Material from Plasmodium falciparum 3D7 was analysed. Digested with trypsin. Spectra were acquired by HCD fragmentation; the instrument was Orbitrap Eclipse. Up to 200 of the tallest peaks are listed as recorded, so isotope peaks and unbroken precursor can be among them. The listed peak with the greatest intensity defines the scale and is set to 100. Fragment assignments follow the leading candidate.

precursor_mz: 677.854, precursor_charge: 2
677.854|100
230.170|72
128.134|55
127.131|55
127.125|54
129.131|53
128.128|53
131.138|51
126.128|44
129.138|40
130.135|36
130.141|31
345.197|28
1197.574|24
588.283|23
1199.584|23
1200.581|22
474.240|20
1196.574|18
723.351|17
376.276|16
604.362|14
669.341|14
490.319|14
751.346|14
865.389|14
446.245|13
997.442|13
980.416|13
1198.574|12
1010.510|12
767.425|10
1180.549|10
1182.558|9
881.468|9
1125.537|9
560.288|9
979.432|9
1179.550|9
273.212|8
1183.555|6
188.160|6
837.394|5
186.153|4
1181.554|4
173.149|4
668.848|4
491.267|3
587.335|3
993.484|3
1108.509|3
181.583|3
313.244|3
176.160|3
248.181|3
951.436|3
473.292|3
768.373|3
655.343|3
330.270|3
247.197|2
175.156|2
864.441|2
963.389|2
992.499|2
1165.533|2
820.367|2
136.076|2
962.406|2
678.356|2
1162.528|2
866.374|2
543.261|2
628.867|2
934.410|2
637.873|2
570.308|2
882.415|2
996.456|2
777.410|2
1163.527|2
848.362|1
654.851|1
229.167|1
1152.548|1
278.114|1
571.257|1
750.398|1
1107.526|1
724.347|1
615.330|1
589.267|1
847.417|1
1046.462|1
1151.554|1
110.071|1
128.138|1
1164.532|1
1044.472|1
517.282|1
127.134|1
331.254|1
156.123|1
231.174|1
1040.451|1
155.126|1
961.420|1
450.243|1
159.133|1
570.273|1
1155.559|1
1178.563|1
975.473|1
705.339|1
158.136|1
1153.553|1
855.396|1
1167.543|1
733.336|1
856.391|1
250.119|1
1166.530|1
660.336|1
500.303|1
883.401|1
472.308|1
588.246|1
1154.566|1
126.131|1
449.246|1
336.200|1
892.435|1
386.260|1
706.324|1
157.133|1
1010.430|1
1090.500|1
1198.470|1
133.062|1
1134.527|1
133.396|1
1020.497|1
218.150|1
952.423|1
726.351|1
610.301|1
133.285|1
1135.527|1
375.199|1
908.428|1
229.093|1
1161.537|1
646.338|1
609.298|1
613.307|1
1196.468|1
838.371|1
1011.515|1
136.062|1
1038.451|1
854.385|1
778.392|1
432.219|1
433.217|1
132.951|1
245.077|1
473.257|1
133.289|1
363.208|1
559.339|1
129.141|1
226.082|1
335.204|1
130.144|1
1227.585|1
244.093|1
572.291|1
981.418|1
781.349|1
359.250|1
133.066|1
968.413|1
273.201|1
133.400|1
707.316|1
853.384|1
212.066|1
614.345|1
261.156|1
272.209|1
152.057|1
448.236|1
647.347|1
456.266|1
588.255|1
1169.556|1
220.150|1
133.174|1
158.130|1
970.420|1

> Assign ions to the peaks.
y1 376.28, y2 490.32, y3 604.36, y4 767.43, y5 881.47, y6 1010.51, b1 345.20, b2 474.24, b3 588.28, b4 751.35, b5 865.39, b6 979.43, y1-NH3 359.25, y2-H2O 472.31, y2-NH3 473.29, y3-NH3 587.34, y4-NH3 750.40, y5-NH3 864.44, y6-H2O 992.50, y6-NH3 993.48, b3-H2O 570.27, b3-NH3 571.26, b4-H2O 733.34, b5-NH3 848.36, b6-H2O 961.42, b6-NH3 962.41, a2 446.25, a3 560.29, a4 723.35, a5 837.39, a6 951.44, prec-H2O++ 668.85, prec-NH3++ 669.34, prec++ 677.85, int(EN-H2O) 226.08, int(NN) 229.09, int(EN) 244.09, int(NY-CO) 250.12, int(NY) 278.11, imm Y 136.08, whole tag 230.17, tag reporter 126.13, tag reporter 126.13, tag reporter 127.13, tag reporter 127.13, tag reporter 127.13, tag reporter 128.13, tag reporter 128.13, tag reporter 128.14, tag reporter 129.13, tag reporter 129.14, tag reporter 129.14, tag reporter 130.14, tag reporter 130.14, tag reporter 130.14, tag reporter 131.14, whole tag 13C 231.17, prec++ 13C 678.36, y6 13C 1011.52

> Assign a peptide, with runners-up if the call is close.
(+229.16)-DENYNNK(+229.16), 99%

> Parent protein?
Protein SEY1 homolog (SEY1, Q8ILT5), residues 651 to 657.

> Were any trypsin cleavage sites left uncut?
There are none.

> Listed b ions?
b1, b2, b3, b4, b5 and b6.